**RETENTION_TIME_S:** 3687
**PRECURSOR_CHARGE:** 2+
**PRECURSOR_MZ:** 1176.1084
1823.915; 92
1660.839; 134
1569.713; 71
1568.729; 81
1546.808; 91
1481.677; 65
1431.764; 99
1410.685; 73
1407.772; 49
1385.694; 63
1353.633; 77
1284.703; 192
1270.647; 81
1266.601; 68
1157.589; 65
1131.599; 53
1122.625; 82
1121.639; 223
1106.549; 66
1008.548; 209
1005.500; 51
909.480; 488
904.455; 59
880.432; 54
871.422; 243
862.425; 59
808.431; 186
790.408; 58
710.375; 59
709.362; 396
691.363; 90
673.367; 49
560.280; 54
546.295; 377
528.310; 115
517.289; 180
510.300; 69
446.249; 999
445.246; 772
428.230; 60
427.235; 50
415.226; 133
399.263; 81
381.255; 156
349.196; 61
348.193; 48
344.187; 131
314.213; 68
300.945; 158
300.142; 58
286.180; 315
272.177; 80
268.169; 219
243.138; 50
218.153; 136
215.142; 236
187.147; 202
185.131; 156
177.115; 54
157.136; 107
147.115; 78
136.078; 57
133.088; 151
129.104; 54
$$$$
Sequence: AITLEYNDFYLVTVYTPNSK, almost certain, 99%
Modifications: none | Matched intensity: 60% | Bonds covered: 17 of 19 | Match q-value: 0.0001 | Protein match: Apurinic/apyrimidinic endonuclease (xth, A0A1D2LXK3) | Taxon: Brochothrix thermosphacta | Measured neutral mass: 2350.202 Da
Annotated peaks:
y1-H2O 129.104
imm. Y 136.078
y1 147.115
a2 157.136
b2 185.131
int. IT-CO 187.147
int. IT 215.142
int. LE 243.138
b3-H2O 268.169
b3 286.180
int. LVT 314.213
int. TLE 344.187
y3 348.193
b4-H2O 381.255
b4 399.263
y4-H2O 427.235
y4 445.246
b5-H2O 510.300
b5 528.310
y5 546.295
b6-H2O 673.367
y6 709.362
y7 808.431
y8 909.480
y9 1008.548
y10 1121.639
y11 1284.703
y12 1431.764
y13 1546.808
y14 1660.839
y15 1823.915

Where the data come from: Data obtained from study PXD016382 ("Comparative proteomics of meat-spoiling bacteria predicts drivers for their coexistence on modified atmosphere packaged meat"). The sample: material: bacterial cells; medium: meat simulation medium; time: exponential growth phase. Enzyme used for proteolysis: trypsin. The mass spectrometer used was Q Exactive HF-X, with HCD as the fragmentation method.